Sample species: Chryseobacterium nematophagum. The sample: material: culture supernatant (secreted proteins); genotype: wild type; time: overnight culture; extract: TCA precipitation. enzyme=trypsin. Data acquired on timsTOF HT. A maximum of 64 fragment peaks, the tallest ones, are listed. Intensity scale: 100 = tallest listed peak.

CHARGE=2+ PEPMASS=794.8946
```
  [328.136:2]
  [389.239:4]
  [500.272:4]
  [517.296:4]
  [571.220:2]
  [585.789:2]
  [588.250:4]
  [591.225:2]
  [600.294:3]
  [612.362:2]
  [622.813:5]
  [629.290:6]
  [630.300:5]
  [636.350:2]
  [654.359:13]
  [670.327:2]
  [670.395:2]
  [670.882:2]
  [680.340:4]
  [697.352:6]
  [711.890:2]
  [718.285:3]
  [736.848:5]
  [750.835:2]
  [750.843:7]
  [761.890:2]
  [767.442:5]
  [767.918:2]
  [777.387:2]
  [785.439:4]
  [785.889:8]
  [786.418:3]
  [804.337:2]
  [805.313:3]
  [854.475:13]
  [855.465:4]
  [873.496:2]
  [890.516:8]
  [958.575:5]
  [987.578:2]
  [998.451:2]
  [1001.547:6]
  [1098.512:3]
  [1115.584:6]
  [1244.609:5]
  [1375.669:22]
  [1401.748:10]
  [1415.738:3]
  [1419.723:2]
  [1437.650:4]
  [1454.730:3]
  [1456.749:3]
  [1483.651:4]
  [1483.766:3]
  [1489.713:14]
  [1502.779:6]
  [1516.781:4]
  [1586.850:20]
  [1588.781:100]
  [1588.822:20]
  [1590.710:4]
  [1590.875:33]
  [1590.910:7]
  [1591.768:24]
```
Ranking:
1) VNMENFSLHQIEK (0.99)
Error: +2.0 ppm
Share of listed intensity explained: 50%
Cleavages seen: 10 of 12
Precursor neutral mass: 1587.775 Da
Order not shown by the fragments: I11-K13
Annotated peaks:
* 328.136 = b3-NH3+
* 389.239 = y3+
* 500.272 = y4-NH3+
* 517.296 = y4+
* 571.220 = b5-NH3+
* 588.250 = b5+
* 622.813 = y10++
* 636.350 = y5-H2O+
* 654.359 = y5+
* 718.285 = b6-NH3+
* 736.848 = y12-NH3++
* 767.442 = y6+
* 785.889 = p-H2O++
* 804.337 = b7-H2O+
* 805.313 = b7-NH3+
* 854.475 = y7+
* 1001.547 = y8+
* 1115.584 = y9+
* 1244.609 = y10+
* 1375.669 = y11+
* 1489.713 = y12+
* 1588.781 = p+